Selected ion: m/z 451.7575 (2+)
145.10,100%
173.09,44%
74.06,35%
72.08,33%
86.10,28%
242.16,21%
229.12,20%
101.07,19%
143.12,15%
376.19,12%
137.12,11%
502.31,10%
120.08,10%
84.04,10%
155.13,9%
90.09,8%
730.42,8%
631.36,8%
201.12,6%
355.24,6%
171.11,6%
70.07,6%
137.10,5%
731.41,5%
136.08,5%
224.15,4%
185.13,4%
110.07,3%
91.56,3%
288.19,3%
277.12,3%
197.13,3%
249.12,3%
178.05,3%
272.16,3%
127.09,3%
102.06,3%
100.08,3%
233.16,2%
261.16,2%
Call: TAVEFLSK[Label:13C(6)15N(2)] (confidence 99%)
Chemical formula: C35[13C]6H67N7[15N]2O13
Theoretical neutral mass: 901.5000 Da
Precursor error: +0.5 ppm
Explained intensity: 85%
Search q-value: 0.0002
Organism: Homo sapiens
Order taken from the database: T1-A2
Fragment assignments:
* 72.08 = imm V
* 74.06 = a1
* 84.04 = imm E-H2O
* 86.10 = imm L/I
* 102.06 = imm E
* 120.08 = imm F
* 137.12 = y1-H2O
* 143.12 = internal AV-CO
* 145.10 = a2
* 155.13 = y1
* 171.11 = internal AV
* 173.09 = b2
* 201.12 = internal LS
* 224.15 = y2-H2O
* 229.12 = internal VE
* 233.16 = internal FL-CO
* 242.16 = y2
* 249.12 = internal EF-CO
* 261.16 = internal FL
* 272.16 = b3
* 277.12 = internal EF
* 355.24 = y3
* 376.19 = internal VEF
* 502.31 = y4
* 631.36 = y5
* 730.42 = y6

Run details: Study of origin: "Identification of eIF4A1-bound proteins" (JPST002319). The sample analysed here came from Homo sapiens. Sample conditions: strain: HEK293; material: cells; extract: streptavidin pulldown; silac mix: light naive cells vs heavy SBP-tagged eIF4A1-expressing cells. The protease here was trypsin. Run on Q Exactive.